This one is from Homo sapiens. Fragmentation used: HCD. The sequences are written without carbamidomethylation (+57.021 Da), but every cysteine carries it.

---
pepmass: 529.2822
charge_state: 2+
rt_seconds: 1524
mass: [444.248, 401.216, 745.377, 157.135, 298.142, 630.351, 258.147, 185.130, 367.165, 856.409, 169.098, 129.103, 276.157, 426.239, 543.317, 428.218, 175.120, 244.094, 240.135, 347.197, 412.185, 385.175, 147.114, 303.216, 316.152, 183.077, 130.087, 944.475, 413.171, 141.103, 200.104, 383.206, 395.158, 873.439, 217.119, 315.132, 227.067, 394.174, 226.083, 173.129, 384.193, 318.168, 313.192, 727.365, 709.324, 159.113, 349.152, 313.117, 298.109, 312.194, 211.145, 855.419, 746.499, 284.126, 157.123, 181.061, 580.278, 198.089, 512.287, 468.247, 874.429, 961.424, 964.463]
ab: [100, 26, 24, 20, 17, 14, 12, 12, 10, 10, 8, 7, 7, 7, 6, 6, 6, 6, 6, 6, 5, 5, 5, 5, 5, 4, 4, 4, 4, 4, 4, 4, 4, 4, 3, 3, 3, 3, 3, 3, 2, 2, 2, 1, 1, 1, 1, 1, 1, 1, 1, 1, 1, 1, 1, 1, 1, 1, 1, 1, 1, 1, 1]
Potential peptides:
1. LAQDSVPAEK | secure
Mods: none
Mass error: +4.4 ppm
Explained intensity: 70%
Backbone bonds with an ion: 9 of 9
Protein: Zinc finger imprinted 2 (ZIM2, Q9NZV7)
Protein's organism: Homo sapiens
Order not shown by the fragments: none
Fragment matches:
y1-H2O 129.10
y1-NH3 130.09
internal PA-CO 141.10
y1 147.11
a2 157.14
internal PA 169.10
b2 185.13
internal AQ 200.10
internal QD 244.09
y2-H2O 258.15
y2 276.16
internal PAE 298.14
b3 313.19
internal AQD 315.13
y3 347.20
y4-H2O 426.24
b4 428.22
y4 444.25
y5 543.32
y6 630.35
y7-H2O 727.37
y7 745.38
y8-H2O 855.42
y8-NH3 856.41
y8 873.44
y9 944.48